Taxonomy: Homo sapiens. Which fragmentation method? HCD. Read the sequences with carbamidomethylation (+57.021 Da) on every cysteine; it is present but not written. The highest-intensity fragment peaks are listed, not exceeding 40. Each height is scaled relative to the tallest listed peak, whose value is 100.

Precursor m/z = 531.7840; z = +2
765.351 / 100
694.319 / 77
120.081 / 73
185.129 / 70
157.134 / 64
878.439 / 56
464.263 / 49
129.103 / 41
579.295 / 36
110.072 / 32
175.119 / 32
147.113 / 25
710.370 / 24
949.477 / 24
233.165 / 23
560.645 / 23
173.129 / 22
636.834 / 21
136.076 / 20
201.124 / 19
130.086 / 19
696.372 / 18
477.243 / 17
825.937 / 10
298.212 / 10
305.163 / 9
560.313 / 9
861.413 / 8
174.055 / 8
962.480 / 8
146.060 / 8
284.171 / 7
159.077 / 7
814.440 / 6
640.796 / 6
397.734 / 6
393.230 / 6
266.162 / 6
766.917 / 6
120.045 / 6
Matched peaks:
ion	m/z
y1+ +R	175.119
y3+ +AF	393.230
y4+ +A	464.263
y5+ +D	579.295
y6+ +D	694.319
y7+ +A	765.351
y8+ +L	878.439
y9+ +A	949.477
b2+ +LA	185.129
b3+ +L	298.212
y2-NH3+	305.163
y8-NH3+	861.413
a2+	157.134
Imm-F	120.081
Suggested sequence: LALADDAAFR
Estimated confidence: confident
Calculated mass: 1061.5506 Da | Precursor error: +2.7 ppm | Explained intensity: 61% | Taxon: Homo sapiens | Neutral mass: 1061.553 Da